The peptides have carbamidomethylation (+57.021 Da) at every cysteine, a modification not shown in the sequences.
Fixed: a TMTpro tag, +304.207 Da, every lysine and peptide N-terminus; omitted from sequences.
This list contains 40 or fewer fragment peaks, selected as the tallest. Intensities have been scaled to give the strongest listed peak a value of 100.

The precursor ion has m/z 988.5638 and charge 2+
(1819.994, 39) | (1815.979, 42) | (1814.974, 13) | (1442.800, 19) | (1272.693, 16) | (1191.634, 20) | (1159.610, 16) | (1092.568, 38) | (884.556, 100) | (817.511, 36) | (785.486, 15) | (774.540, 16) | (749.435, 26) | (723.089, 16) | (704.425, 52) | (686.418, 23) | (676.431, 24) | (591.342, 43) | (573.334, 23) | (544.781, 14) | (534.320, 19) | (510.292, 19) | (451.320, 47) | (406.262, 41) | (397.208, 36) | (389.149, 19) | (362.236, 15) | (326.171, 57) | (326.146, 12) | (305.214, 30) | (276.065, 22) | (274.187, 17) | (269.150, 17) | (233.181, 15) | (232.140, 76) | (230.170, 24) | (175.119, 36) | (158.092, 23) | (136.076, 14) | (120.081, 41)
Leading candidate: TQGLLCDVVILVEGR (confident)
Modified residues: only the fixed ones
Molecular formula: C80[13C]7H151N21[15N]2O26S
Mass error: +1.7 ppm
Intensity explained: 59%
Protein: Zinc finger and BTB domain-containing protein 7A (Zbtb7a, Q9QZ48)
Position in protein: 29-43
Protein's organism: Rattus norvegicus
Neutral mass: 1975.113 Da
Residues the ladder does not order: C6-D7, L11-E13
Assignments: 158.092 = y1-NH3; 175.119 = y1; 232.140 = y2; 276.065 = int(CD); 305.214 = cleaved tag; 389.149 = int(LCD); 406.262 = b1; 534.320 = b2; 573.334 = y5; 591.342 = b3; 676.431 = a4; 686.418 = y6; 704.425 = b4; 785.486 = y7; 817.511 = b5; 884.556 = y8; 1092.568 = b7; 1159.610 = y10; 1191.634 = b8; 1272.693 = y11; 1442.800 = y13

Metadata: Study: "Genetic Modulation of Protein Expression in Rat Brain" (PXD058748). The sample was sourced from Rattus norvegicus. The sample: material: whole brain. Digest: trypsin. Fragmentation by HCD; spectra measured on Orbitrap Fusion.